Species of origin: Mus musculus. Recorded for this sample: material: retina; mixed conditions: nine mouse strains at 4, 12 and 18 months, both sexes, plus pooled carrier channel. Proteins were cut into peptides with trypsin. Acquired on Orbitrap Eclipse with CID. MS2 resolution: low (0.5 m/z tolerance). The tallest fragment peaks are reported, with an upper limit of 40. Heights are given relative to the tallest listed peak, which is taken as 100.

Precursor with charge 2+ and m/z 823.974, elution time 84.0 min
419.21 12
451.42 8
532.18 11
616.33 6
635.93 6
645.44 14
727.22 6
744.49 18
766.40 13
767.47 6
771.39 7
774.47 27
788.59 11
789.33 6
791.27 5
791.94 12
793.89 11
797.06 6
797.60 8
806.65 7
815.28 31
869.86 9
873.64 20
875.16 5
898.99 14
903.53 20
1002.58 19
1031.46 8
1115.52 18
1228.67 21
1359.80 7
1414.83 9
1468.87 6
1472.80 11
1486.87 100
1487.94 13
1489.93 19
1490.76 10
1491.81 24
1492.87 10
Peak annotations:
815.28 parent-H2O 2+
774.47 b4
1228.67 y11
903.53 b5
873.64 y8
1002.58 y9
1115.52 y10
744.49 y7
645.44 b3
419.21 b1
1472.80 b11
1031.46 b6
1359.80 b10
616.33 y6
Peptide: (tmtpro)-NLLEEQGSIALR (prob. 0.99)
Backbone bonds with an ion: 8 of 11 | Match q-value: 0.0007 | Observed mass: 1645.933 Da | Cleavage: one end was not made by the enzyme | Order not fixed by the main ion series: G7-A10